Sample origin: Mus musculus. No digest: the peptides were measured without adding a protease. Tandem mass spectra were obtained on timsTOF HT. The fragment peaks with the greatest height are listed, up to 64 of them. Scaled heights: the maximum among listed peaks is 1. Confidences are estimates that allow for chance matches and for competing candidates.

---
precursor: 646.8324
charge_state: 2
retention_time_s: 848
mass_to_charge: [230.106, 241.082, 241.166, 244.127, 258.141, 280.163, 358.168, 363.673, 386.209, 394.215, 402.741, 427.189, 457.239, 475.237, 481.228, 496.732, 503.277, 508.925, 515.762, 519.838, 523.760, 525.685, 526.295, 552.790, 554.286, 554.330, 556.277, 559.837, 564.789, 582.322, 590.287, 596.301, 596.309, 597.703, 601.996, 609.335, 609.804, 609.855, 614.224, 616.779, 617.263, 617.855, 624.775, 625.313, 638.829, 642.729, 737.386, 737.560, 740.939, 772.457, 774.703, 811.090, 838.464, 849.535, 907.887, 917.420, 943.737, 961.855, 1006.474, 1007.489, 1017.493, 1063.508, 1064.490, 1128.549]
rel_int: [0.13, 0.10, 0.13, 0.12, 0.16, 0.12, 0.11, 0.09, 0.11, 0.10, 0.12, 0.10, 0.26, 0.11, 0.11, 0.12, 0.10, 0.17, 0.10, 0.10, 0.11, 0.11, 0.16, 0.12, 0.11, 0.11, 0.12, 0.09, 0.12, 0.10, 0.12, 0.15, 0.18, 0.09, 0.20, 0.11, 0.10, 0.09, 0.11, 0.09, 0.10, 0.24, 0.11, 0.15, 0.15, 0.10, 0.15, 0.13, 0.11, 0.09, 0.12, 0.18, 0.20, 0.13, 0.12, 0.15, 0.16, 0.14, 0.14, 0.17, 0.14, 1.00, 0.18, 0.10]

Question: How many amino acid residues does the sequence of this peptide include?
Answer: Peptide length = 12 residues.

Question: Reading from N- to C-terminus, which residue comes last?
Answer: Lysine (K)

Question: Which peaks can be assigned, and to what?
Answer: 503.28 is y4; 737.39 is y6; 475.24 is y8 2+; 1006.47 is y9; 1063.51 is y10; 596.30 is y11 2+; 556.28 is b6; 1017.49 is b10; 258.14 is y2-H2O; 1128.55 is b11-H2O

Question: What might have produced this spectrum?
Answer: TKGGPDFSNLEK
Est. probability: 0.99